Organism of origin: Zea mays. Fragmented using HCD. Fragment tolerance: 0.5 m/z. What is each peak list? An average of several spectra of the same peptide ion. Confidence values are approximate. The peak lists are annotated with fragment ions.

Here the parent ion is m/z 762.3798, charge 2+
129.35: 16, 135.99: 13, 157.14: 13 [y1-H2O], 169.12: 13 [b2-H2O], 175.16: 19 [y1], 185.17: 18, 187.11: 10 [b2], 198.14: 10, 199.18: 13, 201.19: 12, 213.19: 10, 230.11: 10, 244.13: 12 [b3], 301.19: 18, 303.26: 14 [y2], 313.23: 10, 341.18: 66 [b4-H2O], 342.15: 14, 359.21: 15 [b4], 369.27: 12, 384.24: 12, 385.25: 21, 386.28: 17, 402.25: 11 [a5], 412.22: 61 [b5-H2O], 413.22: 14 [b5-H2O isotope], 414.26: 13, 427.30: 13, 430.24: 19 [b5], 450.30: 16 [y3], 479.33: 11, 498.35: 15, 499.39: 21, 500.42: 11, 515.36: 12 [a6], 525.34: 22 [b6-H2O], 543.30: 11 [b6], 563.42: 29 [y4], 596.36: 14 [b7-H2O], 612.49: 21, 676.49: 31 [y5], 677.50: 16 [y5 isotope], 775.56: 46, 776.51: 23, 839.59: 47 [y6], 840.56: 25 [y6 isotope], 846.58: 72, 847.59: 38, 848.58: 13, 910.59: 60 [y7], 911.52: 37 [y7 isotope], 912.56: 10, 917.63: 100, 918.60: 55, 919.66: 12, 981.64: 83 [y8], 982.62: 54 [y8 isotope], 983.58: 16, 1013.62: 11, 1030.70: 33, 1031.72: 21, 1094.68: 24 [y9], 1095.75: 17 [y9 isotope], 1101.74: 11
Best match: EGGDALAAYILM[Oxidation]QR
Posterior probability: 99%
PTMs: oxidation on M12
Elemental formula: C65H106N18O22S
Theoretical neutral mass: 1522.7450 Da
Matched intensity: 50%
Order not fixed by the main ion series: E1-G2